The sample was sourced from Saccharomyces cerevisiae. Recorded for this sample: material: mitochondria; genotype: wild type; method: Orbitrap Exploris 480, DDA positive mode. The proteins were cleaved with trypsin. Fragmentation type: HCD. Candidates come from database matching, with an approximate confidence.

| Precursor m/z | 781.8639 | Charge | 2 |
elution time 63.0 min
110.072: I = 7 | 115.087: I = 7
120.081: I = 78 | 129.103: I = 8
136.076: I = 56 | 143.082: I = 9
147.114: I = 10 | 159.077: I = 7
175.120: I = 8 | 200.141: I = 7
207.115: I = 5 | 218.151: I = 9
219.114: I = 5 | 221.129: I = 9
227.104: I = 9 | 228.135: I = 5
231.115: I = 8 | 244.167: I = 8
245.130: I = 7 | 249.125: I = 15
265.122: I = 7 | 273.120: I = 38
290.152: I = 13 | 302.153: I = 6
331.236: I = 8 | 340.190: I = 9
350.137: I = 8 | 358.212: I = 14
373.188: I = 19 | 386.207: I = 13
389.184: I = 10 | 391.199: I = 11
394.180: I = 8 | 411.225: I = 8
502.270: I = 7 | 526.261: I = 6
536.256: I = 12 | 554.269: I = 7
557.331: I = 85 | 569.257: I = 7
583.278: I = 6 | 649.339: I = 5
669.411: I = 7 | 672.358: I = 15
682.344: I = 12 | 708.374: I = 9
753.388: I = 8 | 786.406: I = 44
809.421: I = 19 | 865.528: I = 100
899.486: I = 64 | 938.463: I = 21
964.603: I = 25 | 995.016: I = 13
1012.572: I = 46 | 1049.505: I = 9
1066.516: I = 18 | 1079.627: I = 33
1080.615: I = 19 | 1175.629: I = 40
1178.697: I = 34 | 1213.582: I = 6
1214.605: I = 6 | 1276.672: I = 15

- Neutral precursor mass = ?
  That works out to 1561.713 Da: (m/z − 1.00728) × 2.

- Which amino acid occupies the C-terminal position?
  It is arginine (R).

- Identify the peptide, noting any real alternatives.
  1. ADYFQETFESVAR: very strong

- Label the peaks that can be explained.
  120.08 = Imm-F, 136.08 = Imm-Y, 938.46 = y8, 809.42 = y7, 1066.52 = y9, 708.37 = y6, 1049.51 = y9-NH3, 175.12 = y1, 350.14 = b3, 159.08 = a2, 1213.58 = y10

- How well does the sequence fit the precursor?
  The m/z should be 781.8597 in theory, so the error is +5.3 ppm.

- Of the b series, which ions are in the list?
  b3.

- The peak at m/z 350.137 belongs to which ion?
  That's b3 at m/z 350.137, in other words the first 3 residues (ADY), charge 1+.